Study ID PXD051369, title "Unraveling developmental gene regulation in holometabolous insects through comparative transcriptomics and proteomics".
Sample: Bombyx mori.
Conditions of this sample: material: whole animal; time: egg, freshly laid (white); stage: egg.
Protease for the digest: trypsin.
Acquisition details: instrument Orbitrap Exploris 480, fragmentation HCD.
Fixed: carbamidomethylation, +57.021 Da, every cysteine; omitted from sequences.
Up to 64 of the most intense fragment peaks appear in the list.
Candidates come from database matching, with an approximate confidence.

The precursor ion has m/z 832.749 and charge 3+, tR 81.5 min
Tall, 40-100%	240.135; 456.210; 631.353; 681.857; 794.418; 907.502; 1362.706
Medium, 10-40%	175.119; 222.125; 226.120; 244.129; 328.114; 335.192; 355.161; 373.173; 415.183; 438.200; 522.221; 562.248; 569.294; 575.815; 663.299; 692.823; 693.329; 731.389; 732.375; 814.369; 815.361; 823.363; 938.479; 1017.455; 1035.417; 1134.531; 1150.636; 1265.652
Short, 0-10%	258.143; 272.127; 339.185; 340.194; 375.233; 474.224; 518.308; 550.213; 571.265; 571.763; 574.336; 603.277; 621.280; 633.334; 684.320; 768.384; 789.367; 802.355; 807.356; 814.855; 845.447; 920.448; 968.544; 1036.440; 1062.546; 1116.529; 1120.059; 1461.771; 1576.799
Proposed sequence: EKDTFGELDVPDDKLYGAQTVR
Match probability: 0.99
Mods: none; Calculated monoisotopic mass: 2495.2180 Da; Bonds covered: 17 of 21; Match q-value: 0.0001; Measured neutral mass: 2495.225 Da; Order not shown by the fragments: E1-K2, G6-E7, A18-Q19, T20-V21
Assigned peaks: y1 at 175.119; y3 at 375.233; y5 at 574.336; y6 at 631.353; y7 at 794.418; y8 at 907.502; y9++ at 518.308; y10 at 1150.636; y10++ at 575.815; y11 at 1265.652; y11++ at 633.334; y12 at 1362.706; y12++ at 681.857; y13 at 1461.771; y13++ at 731.389; y14 at 1576.799; y15++ at 845.447; y17++ at 938.479; y19++ at 1062.546; y20++ at 1120.059; b2 at 258.143; b3 at 373.173; b4 at 474.224; b7 at 807.356; b8 at 920.448; b10 at 1134.531; b2-H2O at 240.135; b3-H2O at 355.161; b4-H2O at 456.210; b5-H2O at 603.277; b9-H2O at 1017.455; b10-H2O at 1116.529; int KD at 244.129; int PDD at 328.114; int GELD at 415.183; int PDDKL at 569.294